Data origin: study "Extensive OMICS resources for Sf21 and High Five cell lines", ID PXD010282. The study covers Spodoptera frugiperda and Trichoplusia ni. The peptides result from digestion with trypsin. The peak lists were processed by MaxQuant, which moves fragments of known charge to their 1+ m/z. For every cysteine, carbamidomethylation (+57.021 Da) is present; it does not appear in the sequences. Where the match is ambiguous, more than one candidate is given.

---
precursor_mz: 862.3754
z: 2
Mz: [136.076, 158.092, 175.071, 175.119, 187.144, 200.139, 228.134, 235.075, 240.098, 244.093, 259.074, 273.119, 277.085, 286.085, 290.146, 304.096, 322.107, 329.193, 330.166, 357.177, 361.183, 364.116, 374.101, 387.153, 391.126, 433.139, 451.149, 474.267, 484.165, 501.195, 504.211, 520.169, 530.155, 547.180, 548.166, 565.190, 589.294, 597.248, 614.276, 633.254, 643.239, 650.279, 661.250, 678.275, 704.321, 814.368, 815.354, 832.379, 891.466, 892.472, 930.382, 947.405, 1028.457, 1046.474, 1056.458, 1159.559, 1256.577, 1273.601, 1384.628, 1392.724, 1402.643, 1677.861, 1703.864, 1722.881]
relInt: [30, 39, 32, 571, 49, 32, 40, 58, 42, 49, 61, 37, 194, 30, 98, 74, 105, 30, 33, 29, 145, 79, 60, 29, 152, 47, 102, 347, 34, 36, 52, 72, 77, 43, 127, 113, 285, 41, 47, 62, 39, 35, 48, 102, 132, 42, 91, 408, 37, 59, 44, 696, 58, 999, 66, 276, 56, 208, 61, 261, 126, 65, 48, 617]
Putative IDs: {"SSM[+15.9949]ENIVDQDDLADR": "99%"}
Modified residues: oxidation on M3
Chemical formula: C67H110N20O31S
Monoisotopic mass: 1722.7367 Da
Precursor error: -0.2 ppm
Share of listed intensity explained: 79%
Bonds covered: 13 of 14
Measured neutral mass: 1722.736 Da
Fragment assignments:
175.119 → y1
290.146 → y2
361.183 → y3
474.267 → y4
589.294 → y5
704.321 → y6
832.379 → y7
947.405 → y8
1046.474 → y9
1159.559 → y10
1273.601 → y11
1402.643 → y12
175.071 → b2
322.107 → b3
451.149 → b4
565.190 → b5
678.275 → b6
158.092 → y1-17
273.119 → y2-17
814.368 → y7-18
815.354 → y7-17
930.382 → y8-17
1028.457 → y9-18
1256.577 → y11-17
1384.628 → y12-18
304.096 → b3-18
387.153 → b4-64
433.139 → b4-18
501.195 → b5-64
547.180 → b5-18
548.166 → b5-17
614.276 → b6-64
661.250 → b6-17
650.279 → a6
200.139 → internal-NI-28
228.134 → internal-NI
235.075 → internal-SM[+15.9949]
244.093 → internal-EN
259.074 → internal-M[+15.9949]E-18
277.085 → internal-M[+15.9949]E
357.177 → internal-ENI
364.116 → internal-SM[+15.9949]E
391.126 → internal-M[+15.9949]EN
504.211 → internal-M[+15.9949]ENI